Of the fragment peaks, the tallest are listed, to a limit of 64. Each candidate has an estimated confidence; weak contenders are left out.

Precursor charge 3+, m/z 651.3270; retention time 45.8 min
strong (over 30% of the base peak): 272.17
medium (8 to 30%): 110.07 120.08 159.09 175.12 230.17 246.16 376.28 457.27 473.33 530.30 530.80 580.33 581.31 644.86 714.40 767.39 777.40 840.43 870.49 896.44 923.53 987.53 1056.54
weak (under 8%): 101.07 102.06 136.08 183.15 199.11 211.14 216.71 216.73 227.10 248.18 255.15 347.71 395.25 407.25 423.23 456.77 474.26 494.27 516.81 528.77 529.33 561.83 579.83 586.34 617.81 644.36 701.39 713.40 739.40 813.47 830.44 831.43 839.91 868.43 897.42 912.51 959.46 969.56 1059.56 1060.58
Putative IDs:
1. [TMT6plex]-YSTWEPEENILDAR (prob. 99%)
PTMs: a TMT 6/10/11-plex tag on the N-terminus; Calculated monoisotopic mass: 1950.9526 Da; Error: +3.4 ppm; Share of listed intensity explained: 22%; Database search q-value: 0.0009; Protein: Chromobox 8 (Cbx8, A6HL67)
Assignments: 102.06 is imm. E, 136.08 is imm. Y, 159.09 is imm. W, 175.12 is y1, 230.17 is tag ion, 246.16 is y2, 474.26 is y4, 528.77 is y9++, 581.31 is b3, 701.39 is y6, 739.40 is a4, 767.39 is b4, 830.44 is y7, 896.44 is b5, 1056.54 is y9

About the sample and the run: The sample was taken from Rattus norvegicus. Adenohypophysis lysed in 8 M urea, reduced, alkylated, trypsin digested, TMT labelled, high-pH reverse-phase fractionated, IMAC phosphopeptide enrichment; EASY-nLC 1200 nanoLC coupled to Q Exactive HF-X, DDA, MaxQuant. Enzyme used for proteolysis: trypsin. Ion dissociation was performed by HCD.